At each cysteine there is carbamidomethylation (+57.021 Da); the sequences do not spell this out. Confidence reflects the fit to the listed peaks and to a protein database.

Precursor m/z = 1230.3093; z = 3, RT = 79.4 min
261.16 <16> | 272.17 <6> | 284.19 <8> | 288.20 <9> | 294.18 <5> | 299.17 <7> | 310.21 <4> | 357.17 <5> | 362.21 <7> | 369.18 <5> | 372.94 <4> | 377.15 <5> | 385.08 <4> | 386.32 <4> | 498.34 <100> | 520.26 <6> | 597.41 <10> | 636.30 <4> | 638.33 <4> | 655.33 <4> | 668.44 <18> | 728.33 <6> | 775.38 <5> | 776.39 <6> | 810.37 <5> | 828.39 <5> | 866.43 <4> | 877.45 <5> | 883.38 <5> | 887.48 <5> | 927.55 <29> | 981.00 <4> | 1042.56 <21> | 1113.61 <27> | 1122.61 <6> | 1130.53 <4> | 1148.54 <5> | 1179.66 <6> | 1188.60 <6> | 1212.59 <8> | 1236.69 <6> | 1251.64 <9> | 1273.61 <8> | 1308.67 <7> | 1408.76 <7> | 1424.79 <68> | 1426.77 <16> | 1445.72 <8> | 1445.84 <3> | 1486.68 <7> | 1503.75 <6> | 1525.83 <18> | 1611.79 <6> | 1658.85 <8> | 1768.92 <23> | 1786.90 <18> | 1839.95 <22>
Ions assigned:
288.20: y2 +LR
498.34: y4 +PI
597.41: y5 +V
668.44: y6 +A
1042.56: y9 +DCV
1113.61: y10 +A
1424.79: y13 +PTI
1525.83: y14 +T
1768.92: y17 +GGE
1839.95: y18 +A
261.16: b2 +FL
362.21: b3 +T
1122.61: b9
1308.67: b11 +EG
981.00: b17-NH3^2
299.17: internal LAGG
310.21: internal VPI
357.17: internal IEN
Suggested sequence: FLTYIENKLEGNQWLAGGETPTIADCVAVPILR, 0.99
Modifications: only the fixed ones
Formula: C167H262N42O50S
Explained intensity: 59%
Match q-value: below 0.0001
From protein: Glutathione S-transferase (PTTT1_LOCUS40471, A0A8J9XAF6)
Protein's organism: Phaeodactylum tricornutum
Precursor neutral mass: 3687.906 Da
Further peaks fit a co-eluting peptide: GLSGFNVGASYTAGPLFTSLTVSSK [z=2] - y11 1179.66, y12 1236.69, y14 1408.76, y16 1658.85

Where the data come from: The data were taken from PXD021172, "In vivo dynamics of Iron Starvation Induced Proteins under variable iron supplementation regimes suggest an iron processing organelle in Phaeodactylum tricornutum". Sample from Phaeodactylum tricornutum. Sample conditions: material: cells. Cleaved with trypsin. Instrument used: Q Exactive Plus.